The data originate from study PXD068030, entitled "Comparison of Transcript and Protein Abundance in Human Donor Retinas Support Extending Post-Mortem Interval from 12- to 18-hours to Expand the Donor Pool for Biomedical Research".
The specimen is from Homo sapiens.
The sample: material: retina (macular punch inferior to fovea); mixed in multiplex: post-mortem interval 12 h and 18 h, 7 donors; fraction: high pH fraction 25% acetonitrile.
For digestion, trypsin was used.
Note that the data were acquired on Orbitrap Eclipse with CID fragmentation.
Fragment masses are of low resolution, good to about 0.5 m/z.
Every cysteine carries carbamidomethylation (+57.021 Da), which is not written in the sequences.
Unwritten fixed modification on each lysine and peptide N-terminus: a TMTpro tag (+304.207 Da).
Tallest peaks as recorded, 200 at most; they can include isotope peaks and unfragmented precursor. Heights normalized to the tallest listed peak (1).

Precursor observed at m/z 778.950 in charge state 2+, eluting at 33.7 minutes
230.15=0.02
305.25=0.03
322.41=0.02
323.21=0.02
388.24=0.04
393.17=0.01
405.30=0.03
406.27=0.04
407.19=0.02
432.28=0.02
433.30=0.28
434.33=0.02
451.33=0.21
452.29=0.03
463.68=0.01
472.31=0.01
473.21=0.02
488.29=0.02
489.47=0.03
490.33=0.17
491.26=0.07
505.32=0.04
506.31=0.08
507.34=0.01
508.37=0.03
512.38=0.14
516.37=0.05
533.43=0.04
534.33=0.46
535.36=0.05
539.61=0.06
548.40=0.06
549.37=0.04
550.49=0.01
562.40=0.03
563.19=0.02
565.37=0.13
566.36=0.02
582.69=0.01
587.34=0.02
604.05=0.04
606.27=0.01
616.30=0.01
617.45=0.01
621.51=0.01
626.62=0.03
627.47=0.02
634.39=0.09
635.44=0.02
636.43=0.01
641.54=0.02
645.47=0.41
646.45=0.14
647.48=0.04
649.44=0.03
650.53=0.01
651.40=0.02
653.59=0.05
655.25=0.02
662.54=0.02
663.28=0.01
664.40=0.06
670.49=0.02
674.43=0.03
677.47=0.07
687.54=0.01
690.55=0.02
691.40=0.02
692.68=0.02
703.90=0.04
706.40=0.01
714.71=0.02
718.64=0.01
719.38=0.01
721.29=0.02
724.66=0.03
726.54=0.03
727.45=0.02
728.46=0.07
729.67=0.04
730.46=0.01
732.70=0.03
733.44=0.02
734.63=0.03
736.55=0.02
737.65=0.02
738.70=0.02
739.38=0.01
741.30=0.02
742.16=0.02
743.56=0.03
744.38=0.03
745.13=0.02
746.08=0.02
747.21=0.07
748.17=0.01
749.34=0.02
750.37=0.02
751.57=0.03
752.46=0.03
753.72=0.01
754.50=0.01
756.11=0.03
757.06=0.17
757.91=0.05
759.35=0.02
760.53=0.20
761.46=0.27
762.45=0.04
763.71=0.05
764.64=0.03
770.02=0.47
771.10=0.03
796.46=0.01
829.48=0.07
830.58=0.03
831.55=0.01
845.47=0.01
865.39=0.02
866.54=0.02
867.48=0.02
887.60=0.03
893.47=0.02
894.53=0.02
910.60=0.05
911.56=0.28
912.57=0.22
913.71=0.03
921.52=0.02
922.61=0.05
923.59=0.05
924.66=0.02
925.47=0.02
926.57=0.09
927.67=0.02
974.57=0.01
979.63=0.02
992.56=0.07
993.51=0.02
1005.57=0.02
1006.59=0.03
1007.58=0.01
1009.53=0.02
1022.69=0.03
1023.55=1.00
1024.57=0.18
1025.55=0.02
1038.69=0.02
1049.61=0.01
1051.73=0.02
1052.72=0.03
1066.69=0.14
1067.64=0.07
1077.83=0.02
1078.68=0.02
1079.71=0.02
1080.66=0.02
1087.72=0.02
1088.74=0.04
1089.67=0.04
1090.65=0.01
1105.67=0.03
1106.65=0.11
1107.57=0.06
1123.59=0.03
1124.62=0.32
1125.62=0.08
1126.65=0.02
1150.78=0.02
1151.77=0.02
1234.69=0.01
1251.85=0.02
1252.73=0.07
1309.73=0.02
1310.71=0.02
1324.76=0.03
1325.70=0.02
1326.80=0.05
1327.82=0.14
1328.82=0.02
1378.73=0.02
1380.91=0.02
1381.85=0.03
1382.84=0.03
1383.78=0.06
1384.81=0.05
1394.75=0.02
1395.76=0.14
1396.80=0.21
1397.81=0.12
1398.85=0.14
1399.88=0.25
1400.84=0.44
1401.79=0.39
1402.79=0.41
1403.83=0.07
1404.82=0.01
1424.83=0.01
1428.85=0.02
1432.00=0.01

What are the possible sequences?
QTPPTYNK
How sure: 99%

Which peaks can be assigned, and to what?
1023.55,y(6)
770.02,precursor-H2O++
534.33,b(2)
1124.62,y(7)
433.30,b(1)
451.33,y(1)
1024.57,y(6) 13C
512.38,y(6)++
565.37,y(2)
1106.65,b(7) or y(7)-H2O
926.57,y(5)
1125.62,y(7) 13C
506.31,a(2)
992.56,b(6)
516.37,b(2)-H2O
535.36,b(2) 13C
452.29,y(1) 13C
405.30,a(1)
1006.59,y(6)-NH3
1005.57,y(6)-H2O
993.51,b(6) 13C
566.36,y(2) 13C
927.67,y(5) 13C
1007.58,y(6)-NH3 13C

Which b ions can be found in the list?
b1, b2 and b6.